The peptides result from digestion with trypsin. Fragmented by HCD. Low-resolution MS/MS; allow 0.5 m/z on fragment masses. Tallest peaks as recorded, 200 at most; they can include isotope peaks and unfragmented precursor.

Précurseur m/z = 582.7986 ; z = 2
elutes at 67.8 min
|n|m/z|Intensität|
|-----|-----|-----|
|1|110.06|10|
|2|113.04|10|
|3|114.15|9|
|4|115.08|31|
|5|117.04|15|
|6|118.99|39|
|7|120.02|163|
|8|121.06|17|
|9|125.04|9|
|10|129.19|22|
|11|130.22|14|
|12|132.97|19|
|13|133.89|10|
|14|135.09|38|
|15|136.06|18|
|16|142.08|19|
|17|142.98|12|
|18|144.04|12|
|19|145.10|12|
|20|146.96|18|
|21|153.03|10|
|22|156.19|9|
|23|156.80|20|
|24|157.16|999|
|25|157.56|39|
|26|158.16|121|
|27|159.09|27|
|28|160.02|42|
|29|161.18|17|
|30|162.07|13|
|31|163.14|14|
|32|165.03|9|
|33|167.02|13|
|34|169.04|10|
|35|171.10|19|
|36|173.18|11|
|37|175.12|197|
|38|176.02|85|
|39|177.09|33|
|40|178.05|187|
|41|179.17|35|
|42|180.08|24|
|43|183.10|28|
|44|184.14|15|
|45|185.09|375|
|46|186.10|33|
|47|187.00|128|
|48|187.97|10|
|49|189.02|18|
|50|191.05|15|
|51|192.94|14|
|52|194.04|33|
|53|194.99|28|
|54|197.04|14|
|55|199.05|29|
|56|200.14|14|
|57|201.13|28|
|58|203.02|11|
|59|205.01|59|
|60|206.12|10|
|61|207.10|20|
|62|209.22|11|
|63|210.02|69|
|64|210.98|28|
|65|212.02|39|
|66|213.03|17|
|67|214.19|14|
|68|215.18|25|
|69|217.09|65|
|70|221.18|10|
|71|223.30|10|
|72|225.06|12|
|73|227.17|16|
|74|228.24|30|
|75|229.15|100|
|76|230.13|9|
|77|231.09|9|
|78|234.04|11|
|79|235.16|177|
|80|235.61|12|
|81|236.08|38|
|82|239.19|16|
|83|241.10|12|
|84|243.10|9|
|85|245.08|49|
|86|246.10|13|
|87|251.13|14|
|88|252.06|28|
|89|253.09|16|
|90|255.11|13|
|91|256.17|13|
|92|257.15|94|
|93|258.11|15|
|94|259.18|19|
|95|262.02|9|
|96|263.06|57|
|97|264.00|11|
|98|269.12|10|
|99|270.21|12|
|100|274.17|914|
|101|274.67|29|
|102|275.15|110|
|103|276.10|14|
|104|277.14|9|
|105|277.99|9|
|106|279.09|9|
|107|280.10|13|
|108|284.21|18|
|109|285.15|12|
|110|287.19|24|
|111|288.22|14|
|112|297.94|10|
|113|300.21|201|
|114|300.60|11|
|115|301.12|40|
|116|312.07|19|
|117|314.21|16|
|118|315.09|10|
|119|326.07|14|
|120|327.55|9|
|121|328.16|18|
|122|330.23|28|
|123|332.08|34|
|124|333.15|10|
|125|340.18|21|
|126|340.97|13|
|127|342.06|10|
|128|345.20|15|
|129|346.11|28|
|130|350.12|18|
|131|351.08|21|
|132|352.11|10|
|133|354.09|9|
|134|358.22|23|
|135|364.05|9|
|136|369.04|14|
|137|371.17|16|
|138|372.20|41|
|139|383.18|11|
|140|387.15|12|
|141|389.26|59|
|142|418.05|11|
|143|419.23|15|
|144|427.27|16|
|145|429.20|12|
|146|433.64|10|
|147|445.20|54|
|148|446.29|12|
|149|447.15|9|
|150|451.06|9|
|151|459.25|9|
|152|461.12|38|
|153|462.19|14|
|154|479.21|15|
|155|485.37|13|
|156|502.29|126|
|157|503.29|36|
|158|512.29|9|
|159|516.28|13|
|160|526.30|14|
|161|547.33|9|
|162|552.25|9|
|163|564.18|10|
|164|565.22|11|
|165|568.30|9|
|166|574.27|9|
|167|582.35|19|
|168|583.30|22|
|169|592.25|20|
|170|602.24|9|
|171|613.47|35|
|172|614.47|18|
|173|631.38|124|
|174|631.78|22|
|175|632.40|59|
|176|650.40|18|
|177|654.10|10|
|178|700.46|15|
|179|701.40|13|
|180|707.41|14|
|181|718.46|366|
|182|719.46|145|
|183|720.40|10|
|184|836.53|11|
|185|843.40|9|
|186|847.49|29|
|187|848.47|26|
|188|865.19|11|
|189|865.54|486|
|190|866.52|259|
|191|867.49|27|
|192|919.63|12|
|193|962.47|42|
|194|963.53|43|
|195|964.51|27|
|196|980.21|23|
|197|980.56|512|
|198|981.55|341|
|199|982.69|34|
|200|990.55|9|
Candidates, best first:
1) ALDFSELDVR | almost certain
Modified residues: none; Chemical formula: C51H81N13O18; Calculated monoisotopic mass: 1163.5823 Da; Backbone bonds with an ion: 8 of 9; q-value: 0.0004
Peak annotations:
120.02	imm F
157.16	a2 or y1-H2O
175.12	y1
185.09	b2
257.15	y2-NH3
274.17	y2
300.21	b3
372.20	y3-NH3
389.26	y3
502.29	y4
503.29	y4 iso1
631.38	y5
718.46	y6
719.46	y6 iso1
847.49	y7-H2O
865.54	y7
866.52	y7 iso1
963.53	y8-NH3
964.51	y8-NH3 iso1
980.56	y8
981.55	y8 iso1